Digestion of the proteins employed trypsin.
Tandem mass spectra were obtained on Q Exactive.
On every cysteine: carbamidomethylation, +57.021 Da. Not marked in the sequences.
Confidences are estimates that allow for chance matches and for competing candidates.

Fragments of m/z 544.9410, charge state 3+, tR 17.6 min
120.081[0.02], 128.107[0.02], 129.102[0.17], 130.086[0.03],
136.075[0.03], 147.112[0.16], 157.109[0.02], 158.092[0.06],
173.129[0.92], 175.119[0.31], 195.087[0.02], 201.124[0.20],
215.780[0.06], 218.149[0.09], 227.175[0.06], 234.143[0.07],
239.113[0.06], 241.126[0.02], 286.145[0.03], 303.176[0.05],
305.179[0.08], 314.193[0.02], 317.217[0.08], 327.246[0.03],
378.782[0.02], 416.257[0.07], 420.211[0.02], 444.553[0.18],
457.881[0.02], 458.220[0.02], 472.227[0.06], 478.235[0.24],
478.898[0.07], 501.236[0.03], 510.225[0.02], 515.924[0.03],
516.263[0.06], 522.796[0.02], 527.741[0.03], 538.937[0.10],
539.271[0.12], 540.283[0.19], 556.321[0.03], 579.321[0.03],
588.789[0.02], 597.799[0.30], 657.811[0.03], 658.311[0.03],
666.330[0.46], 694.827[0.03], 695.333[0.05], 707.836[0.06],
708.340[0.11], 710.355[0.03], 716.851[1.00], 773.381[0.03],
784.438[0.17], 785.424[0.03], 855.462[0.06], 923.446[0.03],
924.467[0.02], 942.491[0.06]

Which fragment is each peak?
136.075 imm(Y) | 157.109 y1-H2O | 158.092 y1-NH3 | 173.129 a2 | 175.119 y1 | 201.124 b2 | 239.113 internal TH | 303.176 y2 | 416.257 y3 | 444.553 y10+++ | 478.235 y11+++ | 501.236 internal RQES | 527.741 b9++ | 538.937 p-H2O+++ | 539.271 p-NH3+++ | 540.283 y8++ | 579.321 y4 | 588.789 y9-H2O++ | 597.799 y9++ | 657.811 y10-NH3++ | 658.311 y10-NH3++ isotope | 666.330 y10++ | 707.836 y11-H2O++ | 708.340 y11-NH3++ | 710.355 b6 | 716.851 y11++ | 773.381 y12++ | 923.446 y7

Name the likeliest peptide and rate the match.
SLTHDRQESYLQR
Confidence: 99%
Lower-ranked matches: none found